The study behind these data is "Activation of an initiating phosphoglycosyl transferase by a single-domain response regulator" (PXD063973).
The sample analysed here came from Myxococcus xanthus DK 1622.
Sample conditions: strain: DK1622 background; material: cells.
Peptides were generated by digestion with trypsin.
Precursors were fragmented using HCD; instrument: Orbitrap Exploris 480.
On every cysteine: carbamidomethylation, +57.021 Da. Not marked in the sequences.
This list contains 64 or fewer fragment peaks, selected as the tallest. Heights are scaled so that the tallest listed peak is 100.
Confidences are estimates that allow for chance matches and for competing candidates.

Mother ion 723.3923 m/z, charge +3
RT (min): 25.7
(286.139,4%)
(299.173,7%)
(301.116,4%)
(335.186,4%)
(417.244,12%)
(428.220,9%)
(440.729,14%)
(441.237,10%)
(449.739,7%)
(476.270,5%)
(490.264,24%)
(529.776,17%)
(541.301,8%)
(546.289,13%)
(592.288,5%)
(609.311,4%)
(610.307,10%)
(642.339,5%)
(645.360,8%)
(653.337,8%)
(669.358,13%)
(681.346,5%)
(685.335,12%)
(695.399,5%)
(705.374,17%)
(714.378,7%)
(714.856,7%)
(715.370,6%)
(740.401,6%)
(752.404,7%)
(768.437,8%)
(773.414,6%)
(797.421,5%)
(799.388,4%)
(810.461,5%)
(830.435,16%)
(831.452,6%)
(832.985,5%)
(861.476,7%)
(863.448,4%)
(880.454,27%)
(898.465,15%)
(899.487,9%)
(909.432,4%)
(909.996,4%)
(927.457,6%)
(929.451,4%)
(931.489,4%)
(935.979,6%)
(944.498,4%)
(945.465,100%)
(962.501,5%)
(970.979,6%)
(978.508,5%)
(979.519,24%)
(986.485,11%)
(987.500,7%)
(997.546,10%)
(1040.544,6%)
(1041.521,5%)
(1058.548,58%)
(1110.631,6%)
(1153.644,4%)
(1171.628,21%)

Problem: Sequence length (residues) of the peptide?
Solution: Its length is 21 residues.

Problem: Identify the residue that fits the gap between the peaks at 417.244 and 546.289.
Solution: The observed gap, 129.045, agrees with the residue mass of glutamate (E), 129.043.

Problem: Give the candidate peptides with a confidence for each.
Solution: VQAEIQAGTVIIN(deam)GQVEGNVK, probability 0.99

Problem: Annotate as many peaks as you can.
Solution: IN(deam)G internal = 286.139 | b(3) = 299.173 | N(deam)GQ internal = 301.116 | y(4) = 417.244 | b(4) = 428.220 | y(10)^2 = 529.776 | b(5) = 541.301 | y(5) = 546.289 | y(6) = 645.360 | b(6) = 669.358 | b(7) = 740.401 | y(7) = 773.414 | b(8) = 797.421 | y(8) = 830.435 | b(9)-H2O = 880.454 | b(9) = 898.465 | y(9)-H2O = 927.457 | y(9) = 945.465 | y(19)-NH3^2 = 962.501 | b(10)-H2O = 979.519 | b(10) = 997.546 | y(10)-H2O = 1040.544 | y(10)-NH3 = 1041.521 | y(10) = 1058.548 | b(11) = 1110.631 | y(11)-H2O = 1153.644 | y(11) = 1171.628

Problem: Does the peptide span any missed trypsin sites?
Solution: Zero.